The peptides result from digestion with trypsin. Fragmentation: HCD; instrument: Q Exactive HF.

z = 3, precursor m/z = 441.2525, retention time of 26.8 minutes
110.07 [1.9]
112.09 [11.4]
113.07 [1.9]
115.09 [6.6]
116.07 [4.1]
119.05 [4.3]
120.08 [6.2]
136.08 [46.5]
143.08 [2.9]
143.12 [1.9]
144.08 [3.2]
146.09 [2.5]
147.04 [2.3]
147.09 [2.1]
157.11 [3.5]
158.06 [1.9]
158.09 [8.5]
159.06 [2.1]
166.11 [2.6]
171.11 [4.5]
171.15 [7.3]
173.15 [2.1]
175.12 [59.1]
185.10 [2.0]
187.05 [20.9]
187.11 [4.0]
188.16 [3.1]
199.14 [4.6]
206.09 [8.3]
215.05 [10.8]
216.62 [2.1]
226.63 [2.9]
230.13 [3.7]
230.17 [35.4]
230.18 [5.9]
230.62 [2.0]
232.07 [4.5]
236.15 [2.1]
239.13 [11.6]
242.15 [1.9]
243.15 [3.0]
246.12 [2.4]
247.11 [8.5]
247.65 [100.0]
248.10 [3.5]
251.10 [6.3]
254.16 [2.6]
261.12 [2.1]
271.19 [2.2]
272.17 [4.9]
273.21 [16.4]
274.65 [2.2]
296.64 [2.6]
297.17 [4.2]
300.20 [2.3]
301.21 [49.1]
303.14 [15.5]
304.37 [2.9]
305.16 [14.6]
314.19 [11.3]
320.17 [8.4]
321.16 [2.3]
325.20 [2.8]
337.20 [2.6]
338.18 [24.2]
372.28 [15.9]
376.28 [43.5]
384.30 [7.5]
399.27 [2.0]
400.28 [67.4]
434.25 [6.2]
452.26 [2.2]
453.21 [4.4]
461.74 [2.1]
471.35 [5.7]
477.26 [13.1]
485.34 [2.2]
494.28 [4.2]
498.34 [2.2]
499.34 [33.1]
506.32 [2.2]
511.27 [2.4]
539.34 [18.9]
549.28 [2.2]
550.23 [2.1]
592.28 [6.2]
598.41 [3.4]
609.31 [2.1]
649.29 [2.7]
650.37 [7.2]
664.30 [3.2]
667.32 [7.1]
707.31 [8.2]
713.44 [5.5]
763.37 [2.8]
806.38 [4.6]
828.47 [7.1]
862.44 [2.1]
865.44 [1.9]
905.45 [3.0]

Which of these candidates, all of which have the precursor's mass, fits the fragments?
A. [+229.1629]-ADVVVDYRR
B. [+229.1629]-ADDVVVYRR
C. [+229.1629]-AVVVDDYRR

Choice C ([+229.1629]-AVVVDDYRR).

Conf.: almost certain
Ions assigned:
  175.12 y1
  166.11 y2^2
  494.28 y3
  247.65 y3^2
  609.31 y4
  305.16 y4^2
  461.74 y7^2
  511.27 y8^2
  301.21 b1
  400.28 b2
  499.34 b3
  598.41 b4
  713.44 b5
  828.47 b6
  157.11 y1-H2O
  158.09 y1-NH3
  314.19 y2-NH3
  477.26 y3-NH3
  239.13 y3-NH3^2
  592.28 y4-NH3
  296.64 y4-NH3^2
  707.31 y5-NH3
  806.38 y6-NH3
  905.45 y7-NH3
  273.21 a1
  372.28 a2
  471.35 a3
  171.15 VV-CO internal
  199.14 VV internal
  320.17 YR internal
  550.23 DDYR internal
  112.09 R-NH3 immonium
  136.08 Y immonium
  230.17 whole tag